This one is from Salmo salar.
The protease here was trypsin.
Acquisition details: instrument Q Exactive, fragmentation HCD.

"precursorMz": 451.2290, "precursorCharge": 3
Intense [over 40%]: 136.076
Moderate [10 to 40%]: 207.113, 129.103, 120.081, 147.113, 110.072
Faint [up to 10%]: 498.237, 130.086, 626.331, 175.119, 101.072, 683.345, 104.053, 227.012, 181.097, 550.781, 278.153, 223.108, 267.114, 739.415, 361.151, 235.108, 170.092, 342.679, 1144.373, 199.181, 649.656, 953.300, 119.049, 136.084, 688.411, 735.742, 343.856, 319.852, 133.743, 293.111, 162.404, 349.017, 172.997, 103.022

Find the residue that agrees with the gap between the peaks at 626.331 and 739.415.
A residue mass of 113.084, that of leucine or isoleucine (L/I), matches the observed gap of 113.084.

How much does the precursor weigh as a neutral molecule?
1350.665 Da; that is (m/z − 1.00728) times 3.

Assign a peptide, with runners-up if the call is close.
  AYQSYIKGYMK 0.99

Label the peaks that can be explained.
147.113 y(1)+ +K, 278.153 y(2)+ +M, 498.237 y(4)+ +GY, 626.331 y(5)+ +K, 739.415 y(6)+ +I, 235.108 b(2)+ +AY, 129.103 y(1)-H2O+, 130.086 y(1)-NH3+, 207.113 a(2)+, 101.072 Q immonium, 104.053 M immonium, 136.076 Y immonium

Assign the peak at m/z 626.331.
The ion at m/z 626.331 is y(5)+, corresponding to the last 5 residues (KGYMK), charge 1+.

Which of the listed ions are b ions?
b2.

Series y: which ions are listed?
y1, y2, y4, y5 and y6.